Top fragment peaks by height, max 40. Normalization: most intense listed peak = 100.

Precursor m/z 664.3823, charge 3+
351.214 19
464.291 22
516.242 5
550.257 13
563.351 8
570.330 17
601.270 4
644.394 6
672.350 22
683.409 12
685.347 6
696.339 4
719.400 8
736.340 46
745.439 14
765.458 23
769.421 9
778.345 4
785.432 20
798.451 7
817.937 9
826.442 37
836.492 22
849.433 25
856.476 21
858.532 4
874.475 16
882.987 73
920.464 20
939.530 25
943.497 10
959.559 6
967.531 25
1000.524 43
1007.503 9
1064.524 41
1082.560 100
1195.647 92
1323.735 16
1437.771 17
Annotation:
| m/z | ion |
|---|---|
| 464.291 | y4 |
| 563.351 | y5 |
| 765.458 | y7 |
| 836.492 | y8 |
| 967.531 | y9 |
| 1082.560 | y10 |
| 1195.647 | y11 |
| 1323.735 | y12 |
| 1437.771 | y13 |
| 719.400 | y13²⁺ |
| 826.442 | y15²⁺ |
| 882.987 | y16²⁺ |
| 939.530 | y17²⁺ |
| 817.937 | y15-NH3²⁺ |
| 874.475 | y16-NH3²⁺ |
Proposed sequence: ILIDVNKIDMATTVLGFK
Assignment confidence: firm
Calculated monoisotopic mass: 1990.1173 Da; Mass error: +3.9 ppm; Explained intensity: 56%; Observed mass: 1990.125 Da

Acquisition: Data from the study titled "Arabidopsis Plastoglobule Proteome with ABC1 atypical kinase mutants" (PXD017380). The sample was sourced from Arabidopsis thaliana. Sample conditions: strain: Col-0; time: 2.5 weeks growth; medium: soil, 16 hour photoperiod. For digestion, trypsin was used. The instrument in this experiment was Q Exactive.